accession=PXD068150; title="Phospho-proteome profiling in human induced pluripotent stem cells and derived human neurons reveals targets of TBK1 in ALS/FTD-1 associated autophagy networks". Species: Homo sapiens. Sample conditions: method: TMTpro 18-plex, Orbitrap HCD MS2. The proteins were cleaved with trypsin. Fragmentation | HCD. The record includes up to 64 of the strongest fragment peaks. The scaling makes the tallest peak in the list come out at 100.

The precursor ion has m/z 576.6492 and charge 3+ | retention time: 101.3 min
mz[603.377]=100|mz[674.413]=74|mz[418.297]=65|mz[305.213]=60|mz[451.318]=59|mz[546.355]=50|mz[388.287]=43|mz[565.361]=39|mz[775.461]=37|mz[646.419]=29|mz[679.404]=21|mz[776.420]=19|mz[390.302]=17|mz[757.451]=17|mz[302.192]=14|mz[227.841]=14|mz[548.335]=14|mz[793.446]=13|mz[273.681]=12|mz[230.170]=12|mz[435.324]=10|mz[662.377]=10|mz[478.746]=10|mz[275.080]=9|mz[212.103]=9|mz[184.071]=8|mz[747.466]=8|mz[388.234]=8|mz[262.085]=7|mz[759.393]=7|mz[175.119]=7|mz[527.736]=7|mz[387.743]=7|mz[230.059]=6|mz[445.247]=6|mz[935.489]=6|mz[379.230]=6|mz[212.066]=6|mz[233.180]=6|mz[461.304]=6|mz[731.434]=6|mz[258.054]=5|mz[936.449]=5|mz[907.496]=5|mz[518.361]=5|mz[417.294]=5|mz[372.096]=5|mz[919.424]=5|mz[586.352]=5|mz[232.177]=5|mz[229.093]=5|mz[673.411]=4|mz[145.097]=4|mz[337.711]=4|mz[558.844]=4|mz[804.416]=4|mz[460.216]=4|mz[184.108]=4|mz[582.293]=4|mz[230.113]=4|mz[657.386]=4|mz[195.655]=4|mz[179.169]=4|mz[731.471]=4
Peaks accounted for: 451.318 = y1 +K(+304.21), 565.361 = y2 +N, 679.404 = y3 +N, 793.446 = y4 +N, 418.297 = b1 +(+304.21)-L, 546.355 = b2 +Q, 603.377 = b3 +G, 674.413 = b4 +A, 775.461 = b5 +T, 935.489 = b6 +C(+57.02), 548.335 = y2-NH3, 662.377 = y3-NH3, 776.420 = y4-NH3, 936.449 = y5-NH3, 586.352 = b3-NH3, 657.386 = b4-NH3, 757.451 = b5-H2O, 390.302 = a1, 518.361 = a2, 646.419 = a4, 747.466 = a5, 907.496 = a6, 212.103 = internal-GAT-H2O, 229.093 = internal-NN, 230.113 = internal-GAT, 262.085 = internal-TC(+57.02), 275.080 = internal-C(+57.02)N, 305.213 = cleaved tag
Shortlist:
- (+304.21)-LQGATC(+57.02)NNNK(+304.21) (prob. 0.99)
Molecular formula: C59[13C]14H124N18[15N]4O23S | Theoretical neutral mass: 1726.9281 Da | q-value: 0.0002 | Stretches of unproven order: none